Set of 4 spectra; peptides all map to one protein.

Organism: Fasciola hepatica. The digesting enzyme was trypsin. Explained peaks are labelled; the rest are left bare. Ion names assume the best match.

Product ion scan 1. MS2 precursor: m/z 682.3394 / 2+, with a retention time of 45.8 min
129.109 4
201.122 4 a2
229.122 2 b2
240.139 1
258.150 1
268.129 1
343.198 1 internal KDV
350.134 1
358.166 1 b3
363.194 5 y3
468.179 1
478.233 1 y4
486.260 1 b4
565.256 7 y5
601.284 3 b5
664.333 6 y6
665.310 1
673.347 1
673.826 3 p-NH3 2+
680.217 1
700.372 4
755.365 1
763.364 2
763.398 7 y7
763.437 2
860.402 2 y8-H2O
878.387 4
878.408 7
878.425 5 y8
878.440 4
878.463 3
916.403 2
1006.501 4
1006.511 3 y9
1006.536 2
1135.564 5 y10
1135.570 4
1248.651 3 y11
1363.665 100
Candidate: DLEKDVVSDTSR
Reliability: 0.99

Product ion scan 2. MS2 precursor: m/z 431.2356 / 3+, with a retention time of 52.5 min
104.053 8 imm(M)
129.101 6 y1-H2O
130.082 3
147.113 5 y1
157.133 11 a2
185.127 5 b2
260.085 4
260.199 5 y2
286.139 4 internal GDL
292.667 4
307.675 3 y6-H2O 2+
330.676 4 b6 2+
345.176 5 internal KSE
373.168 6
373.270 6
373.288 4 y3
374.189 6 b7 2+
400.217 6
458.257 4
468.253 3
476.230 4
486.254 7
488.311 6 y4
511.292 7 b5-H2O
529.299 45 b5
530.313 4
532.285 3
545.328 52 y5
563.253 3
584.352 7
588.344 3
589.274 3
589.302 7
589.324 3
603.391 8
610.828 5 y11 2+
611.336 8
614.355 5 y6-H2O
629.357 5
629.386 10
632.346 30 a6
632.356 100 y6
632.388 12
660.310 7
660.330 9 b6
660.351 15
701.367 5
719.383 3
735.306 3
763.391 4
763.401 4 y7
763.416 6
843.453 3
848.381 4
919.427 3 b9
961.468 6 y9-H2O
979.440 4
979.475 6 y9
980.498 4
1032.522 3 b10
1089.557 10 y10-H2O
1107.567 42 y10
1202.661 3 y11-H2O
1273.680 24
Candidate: ALKSEMSGDLLK
Reliability: 0.99

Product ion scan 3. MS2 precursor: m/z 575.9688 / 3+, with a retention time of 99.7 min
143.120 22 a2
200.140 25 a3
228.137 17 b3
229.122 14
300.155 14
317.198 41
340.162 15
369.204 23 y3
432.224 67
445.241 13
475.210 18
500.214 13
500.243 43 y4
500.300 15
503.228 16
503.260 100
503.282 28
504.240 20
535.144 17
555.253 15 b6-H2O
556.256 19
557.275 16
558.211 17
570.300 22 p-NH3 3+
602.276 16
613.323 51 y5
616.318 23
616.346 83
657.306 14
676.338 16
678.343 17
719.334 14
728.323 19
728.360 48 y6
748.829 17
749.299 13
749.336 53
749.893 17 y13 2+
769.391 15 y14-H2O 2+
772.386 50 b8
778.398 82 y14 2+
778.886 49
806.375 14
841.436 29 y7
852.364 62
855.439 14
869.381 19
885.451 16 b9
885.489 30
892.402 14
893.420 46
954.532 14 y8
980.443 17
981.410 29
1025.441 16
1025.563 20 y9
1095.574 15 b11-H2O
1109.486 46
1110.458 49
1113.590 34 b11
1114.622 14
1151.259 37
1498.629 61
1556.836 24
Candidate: GLGTDEKAIIDIMGHR
Reliability: 0.99

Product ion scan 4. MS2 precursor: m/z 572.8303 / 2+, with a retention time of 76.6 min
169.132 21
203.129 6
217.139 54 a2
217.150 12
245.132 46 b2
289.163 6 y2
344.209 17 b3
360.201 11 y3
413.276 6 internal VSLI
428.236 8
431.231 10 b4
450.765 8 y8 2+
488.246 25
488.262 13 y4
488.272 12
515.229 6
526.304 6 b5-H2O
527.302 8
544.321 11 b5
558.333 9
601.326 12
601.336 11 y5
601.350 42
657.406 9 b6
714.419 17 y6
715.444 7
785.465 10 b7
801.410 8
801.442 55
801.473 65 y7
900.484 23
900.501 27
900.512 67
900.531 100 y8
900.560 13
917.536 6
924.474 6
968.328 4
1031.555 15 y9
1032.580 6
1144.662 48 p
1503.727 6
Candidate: IMVSLIQANR
Reliability: 0.99

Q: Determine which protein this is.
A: Annexin (D915_007003, A0A4E0RZC0).

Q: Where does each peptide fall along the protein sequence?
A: GLGTDEKAIIDIMGHR (621-636), DLEKDVVSDTSR (727-738), IMVSLIQANR (743-752), ALKSEMSGDLLK (815-826).

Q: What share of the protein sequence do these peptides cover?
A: The protein has 909 residues and they cover 50 of them (6%).